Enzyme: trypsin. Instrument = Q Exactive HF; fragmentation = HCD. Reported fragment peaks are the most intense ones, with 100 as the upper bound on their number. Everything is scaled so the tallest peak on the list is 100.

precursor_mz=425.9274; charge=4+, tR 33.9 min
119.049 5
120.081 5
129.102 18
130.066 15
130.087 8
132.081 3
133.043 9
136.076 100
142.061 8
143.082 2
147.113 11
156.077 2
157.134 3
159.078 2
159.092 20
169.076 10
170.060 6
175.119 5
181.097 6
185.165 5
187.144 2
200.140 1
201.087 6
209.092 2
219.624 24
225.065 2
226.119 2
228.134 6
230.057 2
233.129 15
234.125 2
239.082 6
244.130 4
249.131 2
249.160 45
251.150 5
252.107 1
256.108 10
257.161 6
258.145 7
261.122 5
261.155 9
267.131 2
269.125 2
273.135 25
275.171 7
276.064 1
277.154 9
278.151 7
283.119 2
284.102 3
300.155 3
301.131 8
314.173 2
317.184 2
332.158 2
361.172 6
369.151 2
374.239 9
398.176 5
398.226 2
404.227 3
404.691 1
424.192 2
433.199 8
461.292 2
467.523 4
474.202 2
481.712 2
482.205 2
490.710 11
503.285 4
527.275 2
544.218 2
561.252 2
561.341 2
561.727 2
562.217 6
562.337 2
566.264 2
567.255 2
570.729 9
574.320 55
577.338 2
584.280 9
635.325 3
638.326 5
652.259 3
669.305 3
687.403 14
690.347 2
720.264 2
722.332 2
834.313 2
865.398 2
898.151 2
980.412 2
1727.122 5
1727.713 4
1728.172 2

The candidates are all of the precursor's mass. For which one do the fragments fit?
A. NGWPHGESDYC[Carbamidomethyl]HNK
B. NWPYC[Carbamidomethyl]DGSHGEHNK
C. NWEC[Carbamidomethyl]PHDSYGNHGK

Answer: B
Matches among the b and y ions: 2 for A, 15 for B and 3 for C.

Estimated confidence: secure, 99%
Peak identities:
129.102: y1-18
130.087: y1-17
133.043: imm(C(cam))
136.076: imm(Y)
147.113: y1
159.092: imm(W)
244.130: y2-17
261.155: y2
273.135: a2
283.119: b2-18
284.102: b2-17
301.131: b2
361.172: y6^2
398.176: b3
404.691: y7^2
424.192: y8-18^2
433.199: y8^2
467.523: y12^3
481.712: y9-18^2
482.205: y9-17^2
490.710: y9^2
544.218: b4-17
561.252: b4
561.727: y10-18^2
562.217: y10-17^2
566.264: y5-18
567.255: y5-17
570.729: y10^2
584.280: y5
652.259: y11^2
865.398: y8
980.412: y9